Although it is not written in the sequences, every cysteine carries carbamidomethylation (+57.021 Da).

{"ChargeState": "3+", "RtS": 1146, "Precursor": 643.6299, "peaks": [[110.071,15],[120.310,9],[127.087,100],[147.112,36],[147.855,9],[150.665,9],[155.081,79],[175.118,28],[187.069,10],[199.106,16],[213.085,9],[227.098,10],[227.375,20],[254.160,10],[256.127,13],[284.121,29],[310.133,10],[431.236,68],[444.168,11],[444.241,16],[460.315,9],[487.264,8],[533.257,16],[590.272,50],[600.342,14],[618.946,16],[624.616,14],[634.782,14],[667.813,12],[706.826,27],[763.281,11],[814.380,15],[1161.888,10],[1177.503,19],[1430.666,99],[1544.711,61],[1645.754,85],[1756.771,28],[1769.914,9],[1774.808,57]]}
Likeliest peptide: GPETNPRPGSCSVGPSSDK - high, 90%
Chemical formula: C77H125N25O31S; Theoretical neutral mass: 1927.8694 Da; Intensity explained: 67%; Bond coverage: 8 of 18; Organism: Homo sapiens; Order not fixed by the main ion series: G1-P2, P6-R7, P8-V13, P15-D18
Peak labels: [(147.112, "y1 +K"), (533.257, "y5"), (590.272, "y6 +G"), (1177.503, "y12"), (1430.666, "y14 +PR"), (1544.711, "y15 +N"), (1645.754, "y16 +T"), (1774.808, "y17 +E"), (155.081, "b2 +GP"), (284.121, "b3 +E"), (706.826, "y14-H2O++"), (814.380, "y16-H2O++"), (1756.771, "y17-H2O"), (127.087, "a2"), (256.127, "a3"), (254.160, "int PR")]

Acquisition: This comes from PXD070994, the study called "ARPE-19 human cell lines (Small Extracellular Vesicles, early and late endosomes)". Species sampled: Homo sapiens. Experimental condition: strain: ARPE-19; material: small extracellular vesicles. Digest: trypsin. Acquisition instrument: Q Exactive HF.